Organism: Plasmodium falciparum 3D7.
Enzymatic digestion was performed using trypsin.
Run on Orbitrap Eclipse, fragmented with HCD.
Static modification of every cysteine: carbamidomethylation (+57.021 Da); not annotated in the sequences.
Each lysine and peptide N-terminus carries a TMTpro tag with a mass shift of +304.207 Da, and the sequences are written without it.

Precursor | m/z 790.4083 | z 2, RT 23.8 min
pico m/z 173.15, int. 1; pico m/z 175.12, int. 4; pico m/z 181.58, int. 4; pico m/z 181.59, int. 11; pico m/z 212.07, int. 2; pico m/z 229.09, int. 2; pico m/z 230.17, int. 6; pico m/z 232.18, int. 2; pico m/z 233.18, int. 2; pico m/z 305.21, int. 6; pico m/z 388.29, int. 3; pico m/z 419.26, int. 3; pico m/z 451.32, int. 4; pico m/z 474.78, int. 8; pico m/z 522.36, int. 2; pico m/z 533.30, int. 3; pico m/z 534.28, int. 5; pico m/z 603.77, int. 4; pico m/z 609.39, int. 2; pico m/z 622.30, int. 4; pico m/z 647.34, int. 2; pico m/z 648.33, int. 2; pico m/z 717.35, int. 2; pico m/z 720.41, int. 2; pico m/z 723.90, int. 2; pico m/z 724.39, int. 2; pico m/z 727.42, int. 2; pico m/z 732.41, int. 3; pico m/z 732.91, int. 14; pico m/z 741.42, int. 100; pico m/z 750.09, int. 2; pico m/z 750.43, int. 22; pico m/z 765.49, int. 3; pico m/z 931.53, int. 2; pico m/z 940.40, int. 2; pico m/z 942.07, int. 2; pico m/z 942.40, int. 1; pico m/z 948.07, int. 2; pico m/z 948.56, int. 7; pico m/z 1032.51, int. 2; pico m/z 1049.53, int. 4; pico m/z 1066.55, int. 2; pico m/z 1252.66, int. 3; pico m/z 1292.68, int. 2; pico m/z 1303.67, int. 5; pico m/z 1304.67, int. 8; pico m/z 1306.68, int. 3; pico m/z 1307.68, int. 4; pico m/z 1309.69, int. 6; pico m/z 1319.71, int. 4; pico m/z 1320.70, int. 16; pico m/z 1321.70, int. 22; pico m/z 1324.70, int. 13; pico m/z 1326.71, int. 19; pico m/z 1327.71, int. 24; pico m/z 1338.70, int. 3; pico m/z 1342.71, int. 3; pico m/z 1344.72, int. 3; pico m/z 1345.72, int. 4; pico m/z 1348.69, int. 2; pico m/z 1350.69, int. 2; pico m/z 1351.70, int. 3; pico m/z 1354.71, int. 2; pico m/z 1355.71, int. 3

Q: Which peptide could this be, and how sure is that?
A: NDNS[Phospho]RSAK - very strong, 99%

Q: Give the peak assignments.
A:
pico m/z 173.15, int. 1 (unknown); pico m/z 175.12, int. 4 (unknown); pico m/z 181.58, int. 4 (unknown); pico m/z 181.59, int. 11 (unknown); pico m/z 212.07, int. 2 (unknown); pico m/z 229.09, int. 2 (unknown); pico m/z 230.17, int. 6 (unknown); pico m/z 232.18, int. 2 (unknown); pico m/z 233.18, int. 2 (unknown); pico m/z 305.21, int. 6 (intact tag); pico m/z 388.29, int. 3 (unknown); pico m/z 419.26, int. 3 (b1); pico m/z 451.32, int. 4 (y1); pico m/z 474.78, int. 8 (y6-H3PO4 2+); pico m/z 522.36, int. 2 (y2); pico m/z 533.30, int. 3 (unknown); pico m/z 534.28, int. 5 (b2); pico m/z 603.77, int. 4 (unknown); pico m/z 609.39, int. 2 (y3); pico m/z 622.30, int. 4 (unknown); pico m/z 647.34, int. 2 (unknown); pico m/z 648.33, int. 2 (b3); pico m/z 717.35, int. 2 (b4-H3PO4); pico m/z 720.41, int. 2 (unknown); pico m/z 723.90, int. 2 (unknown); pico m/z 724.39, int. 2 (unknown); pico m/z 727.42, int. 2 (unknown); pico m/z 732.41, int. 3 (unknown); pico m/z 732.91, int. 14 (unknown); pico m/z 741.42, int. 100 (prec-H3PO4 2+); pico m/z 750.09, int. 2 (unknown); pico m/z 750.43, int. 22 (unknown); pico m/z 765.49, int. 3 (y4); pico m/z 931.53, int. 2 (unknown); pico m/z 940.40, int. 2 (unknown); pico m/z 942.07, int. 2 (unknown); pico m/z 942.40, int. 1 (unknown); pico m/z 948.07, int. 2 (unknown); pico m/z 948.56, int. 7 (y6-H3PO4); pico m/z 1032.51, int. 2 (unknown); pico m/z 1049.53, int. 4 (unknown); pico m/z 1066.55, int. 2 (unknown); pico m/z 1252.66, int. 3 (unknown); pico m/z 1292.68, int. 2 (unknown); pico m/z 1303.67, int. 5 (unknown); pico m/z 1304.67, int. 8 (unknown); pico m/z 1306.68, int. 3 (unknown); pico m/z 1307.68, int. 4 (unknown); pico m/z 1309.69, int. 6 (unknown); pico m/z 1319.71, int. 4 (unknown); pico m/z 1320.70, int. 16 (unknown); pico m/z 1321.70, int. 22 (unknown); pico m/z 1324.70, int. 13 (unknown); pico m/z 1326.71, int. 19 (unknown); pico m/z 1327.71, int. 24 (unknown); pico m/z 1338.70, int. 3 (unknown); pico m/z 1342.71, int. 3 (unknown); pico m/z 1344.72, int. 3 (unknown); pico m/z 1345.72, int. 4 (unknown); pico m/z 1348.69, int. 2 (unknown); pico m/z 1350.69, int. 2 (unknown); pico m/z 1351.70, int. 3 (unknown); pico m/z 1354.71, int. 2 (unknown); pico m/z 1355.71, int. 3 (unknown)

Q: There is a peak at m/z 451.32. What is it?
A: m/z 451.32 corresponds to y1, i.e. the last residue (K), charge 1+.

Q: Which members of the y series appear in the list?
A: y1, y2, y3 and y4.

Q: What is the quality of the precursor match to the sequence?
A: Calculation gives m/z 790.4079, hence an error of +0.5 ppm.

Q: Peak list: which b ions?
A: b1, b2 and b3.